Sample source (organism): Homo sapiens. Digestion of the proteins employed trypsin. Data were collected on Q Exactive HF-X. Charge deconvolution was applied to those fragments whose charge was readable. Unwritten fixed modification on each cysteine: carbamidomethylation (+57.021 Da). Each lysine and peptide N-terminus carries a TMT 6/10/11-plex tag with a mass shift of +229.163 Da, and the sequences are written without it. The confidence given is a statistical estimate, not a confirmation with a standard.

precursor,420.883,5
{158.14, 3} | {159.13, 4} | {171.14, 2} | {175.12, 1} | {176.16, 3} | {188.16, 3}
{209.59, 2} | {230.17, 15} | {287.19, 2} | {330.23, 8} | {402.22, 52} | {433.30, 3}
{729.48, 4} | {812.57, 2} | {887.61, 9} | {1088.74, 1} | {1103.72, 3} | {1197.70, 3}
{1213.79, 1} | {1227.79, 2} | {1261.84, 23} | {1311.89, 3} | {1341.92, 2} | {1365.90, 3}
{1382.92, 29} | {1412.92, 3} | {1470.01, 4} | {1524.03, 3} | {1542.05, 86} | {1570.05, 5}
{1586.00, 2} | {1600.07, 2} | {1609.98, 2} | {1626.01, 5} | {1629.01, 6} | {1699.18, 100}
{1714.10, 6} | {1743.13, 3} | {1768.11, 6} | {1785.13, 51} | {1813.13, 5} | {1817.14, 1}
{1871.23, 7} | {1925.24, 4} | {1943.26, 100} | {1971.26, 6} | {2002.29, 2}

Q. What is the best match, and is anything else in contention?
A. {"GDPKKPKGK": "good, 95%"}

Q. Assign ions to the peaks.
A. cleaved tag (230.17); b1 (287.19); b2 (402.22); y2 (433.30); int. PKK (812.57); y4 (887.61); b5 (1213.79); y7 (1699.18)

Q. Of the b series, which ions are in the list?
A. b1, b2 and b5.

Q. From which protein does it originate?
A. High mobility group protein B3 (HMGB3, O15347), residues 4 to 12.

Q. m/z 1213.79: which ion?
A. mz=1213.79; ion=b5; description=the first 5 residues (GDPKK), charge 1+